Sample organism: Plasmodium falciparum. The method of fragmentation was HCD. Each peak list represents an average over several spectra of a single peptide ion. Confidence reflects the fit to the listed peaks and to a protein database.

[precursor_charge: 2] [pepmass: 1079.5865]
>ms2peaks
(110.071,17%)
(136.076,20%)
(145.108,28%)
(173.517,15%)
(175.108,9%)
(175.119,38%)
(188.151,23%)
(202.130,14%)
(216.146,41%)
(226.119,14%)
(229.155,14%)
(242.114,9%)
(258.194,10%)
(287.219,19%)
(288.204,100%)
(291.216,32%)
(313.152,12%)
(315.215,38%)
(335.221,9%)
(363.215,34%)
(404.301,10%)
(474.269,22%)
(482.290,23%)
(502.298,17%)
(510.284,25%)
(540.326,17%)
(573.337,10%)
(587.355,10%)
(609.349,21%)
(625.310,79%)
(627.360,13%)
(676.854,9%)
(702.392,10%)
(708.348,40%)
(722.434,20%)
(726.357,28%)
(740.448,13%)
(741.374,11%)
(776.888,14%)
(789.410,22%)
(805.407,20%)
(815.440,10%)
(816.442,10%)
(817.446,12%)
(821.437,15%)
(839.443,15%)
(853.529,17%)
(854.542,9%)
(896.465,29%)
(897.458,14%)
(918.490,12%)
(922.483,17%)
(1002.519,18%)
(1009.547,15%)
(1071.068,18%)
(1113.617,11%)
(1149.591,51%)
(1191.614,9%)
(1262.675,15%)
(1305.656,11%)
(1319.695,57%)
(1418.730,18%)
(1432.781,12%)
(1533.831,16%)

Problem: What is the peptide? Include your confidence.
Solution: (itraq4)-GLPQSIINC(cam)IISTDVDIR (0.99)

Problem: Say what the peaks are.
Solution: 175.119: y1 | 288.204: y2 | 502.298: y4 | 805.407: y7 | 918.490: y8 | 1191.614: y10 | 1305.656: y11 | 1418.730: y12 | 922.483: y16++ | 202.130: b1 | 315.215: b2 | 540.326: b4 | 627.360: b5 | 740.448: b6 | 853.529: b7 | 609.349: b5-H2O | 722.434: b6-H2O | 287.219: a2 | 1071.068: precursor-NH3++ | 313.152: internal PQS | 145.108: cleaved tag | 854.542: b7 M+1

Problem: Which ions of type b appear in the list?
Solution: b1, b2, b4, b5, b6 and b7.

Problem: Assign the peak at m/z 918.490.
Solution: The signal at m/z 918.490 is annotated y8: the last 8 residues (ISTDVDIR), charge 1+.